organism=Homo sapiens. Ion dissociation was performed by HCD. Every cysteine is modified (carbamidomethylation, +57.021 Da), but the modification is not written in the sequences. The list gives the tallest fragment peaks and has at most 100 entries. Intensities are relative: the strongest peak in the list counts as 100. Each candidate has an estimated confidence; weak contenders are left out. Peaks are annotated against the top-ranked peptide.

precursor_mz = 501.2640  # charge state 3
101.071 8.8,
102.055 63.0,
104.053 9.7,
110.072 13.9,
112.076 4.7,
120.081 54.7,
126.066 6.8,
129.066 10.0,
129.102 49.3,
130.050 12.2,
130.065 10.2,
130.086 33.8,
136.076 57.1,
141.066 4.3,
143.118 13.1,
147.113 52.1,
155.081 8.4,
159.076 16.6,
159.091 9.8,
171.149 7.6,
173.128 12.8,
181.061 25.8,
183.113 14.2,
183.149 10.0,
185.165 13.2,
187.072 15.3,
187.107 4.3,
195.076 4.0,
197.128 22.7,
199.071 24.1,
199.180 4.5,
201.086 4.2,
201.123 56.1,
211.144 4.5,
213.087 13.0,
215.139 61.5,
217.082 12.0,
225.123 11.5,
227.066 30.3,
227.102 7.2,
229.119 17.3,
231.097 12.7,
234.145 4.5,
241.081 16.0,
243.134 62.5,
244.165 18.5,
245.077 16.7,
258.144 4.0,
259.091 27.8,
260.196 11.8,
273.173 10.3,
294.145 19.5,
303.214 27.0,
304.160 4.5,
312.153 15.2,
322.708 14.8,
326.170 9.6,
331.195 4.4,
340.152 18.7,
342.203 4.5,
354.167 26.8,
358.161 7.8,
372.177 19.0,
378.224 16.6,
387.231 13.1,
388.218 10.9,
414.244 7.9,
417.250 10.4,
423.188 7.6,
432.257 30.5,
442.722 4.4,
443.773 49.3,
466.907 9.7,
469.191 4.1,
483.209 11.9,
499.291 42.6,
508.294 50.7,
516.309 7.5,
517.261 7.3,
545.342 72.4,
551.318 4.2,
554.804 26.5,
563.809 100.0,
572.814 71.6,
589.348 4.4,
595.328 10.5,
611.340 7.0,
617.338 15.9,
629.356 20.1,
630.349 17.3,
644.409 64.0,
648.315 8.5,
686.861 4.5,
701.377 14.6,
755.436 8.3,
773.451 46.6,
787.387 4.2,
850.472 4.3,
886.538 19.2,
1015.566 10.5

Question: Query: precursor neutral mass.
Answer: 1500.770 Da, calculated as (m/z − 1.00728) × 3.

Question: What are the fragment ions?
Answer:
147.113 → y(1) +K
303.214 → y(2) +R
432.257 → y(3) +E
545.342 → y(4) +L
273.173 → y(4)²⁺
644.409 → y(5) +V
322.708 → y(5)²⁺
773.451 → y(6) +E
387.231 → y(6)²⁺
886.538 → y(7) +L
443.773 → y(7)²⁺
508.294 → y(8)²⁺ +E
572.814 → y(9)²⁺ +E
629.356 → y(10)²⁺ +L
245.077 → b(2) +ED
358.161 → b(3) +L
129.102 → y(1)-H2O
130.086 → y(1)-NH3
414.244 → y(3)-H2O
755.436 → y(6)-H2O
378.224 → y(6)-H2O²⁺
499.291 → y(8)-H2O²⁺
563.809 → y(9)-H2O²⁺
227.066 → b(2)-H2O
340.152 → b(3)-H2O
469.191 → b(4)-H2O
102.055 → a(1)
217.082 → a(2)
201.123 → int DL-CO
215.139 → int LE-CO
225.123 → int LE-H2O
229.119 → int DL
231.097 → int EE-CO
241.081 → int EE-H2O
243.134 → int LE
259.091 → int EE
342.203 → int LEV
354.167 → int LEE-H2O
372.177 → int LEE

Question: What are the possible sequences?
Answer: EDLEELEVLERK
Probability correct: 0.99

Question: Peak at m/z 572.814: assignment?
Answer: The peak at m/z 572.814 comes from y(9)²⁺, that is, the last 9 residues (EELEVLERK), charge 2+.

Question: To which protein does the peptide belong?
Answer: Reticulon-4 (RTN4, Q9NQC3), residues 47 to 58.